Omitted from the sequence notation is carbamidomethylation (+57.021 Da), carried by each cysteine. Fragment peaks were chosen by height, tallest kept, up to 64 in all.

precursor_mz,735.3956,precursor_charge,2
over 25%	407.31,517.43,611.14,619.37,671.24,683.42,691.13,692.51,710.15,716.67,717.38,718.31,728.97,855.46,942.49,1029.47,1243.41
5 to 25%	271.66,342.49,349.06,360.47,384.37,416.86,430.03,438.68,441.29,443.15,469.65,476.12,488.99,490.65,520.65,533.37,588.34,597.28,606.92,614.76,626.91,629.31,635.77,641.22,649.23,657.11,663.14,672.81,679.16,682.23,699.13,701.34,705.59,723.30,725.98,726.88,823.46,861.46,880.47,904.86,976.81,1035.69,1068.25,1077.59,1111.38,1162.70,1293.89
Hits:
#1 ILDVSSLPQDPTGK (99%)
Formula: C64H108N16O23 | Theoretical neutral mass: 1468.7773 Da | Explained intensity: 14% | Cleavages seen: 5 of 13 | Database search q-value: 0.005 | Measured neutral mass: 1468.777 Da | Residues whose order the peaks leave open: D3-V4, L7-Q9, D10-K14
Matched peaks:
441.29	b4+
517.43	y5+
597.28	b6-H2O+
855.46	y8+
942.49	y9+
1029.47	y10+
1243.41	y12+

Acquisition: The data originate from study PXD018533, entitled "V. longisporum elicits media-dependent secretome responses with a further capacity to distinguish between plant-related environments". Organism: Verticillium longisporum. Conditions of this sample: strain: Vl43; material: culture supernatant (exoproteome); medium: simulated xylem medium; time: 4 days in test medium after 4 days pre-culture. The proteins underwent trypsin digestion. Which instrument and fragmentation? LTQ Orbitrap Velos and CID. Fragment m/z values are accurate only to about 0.5.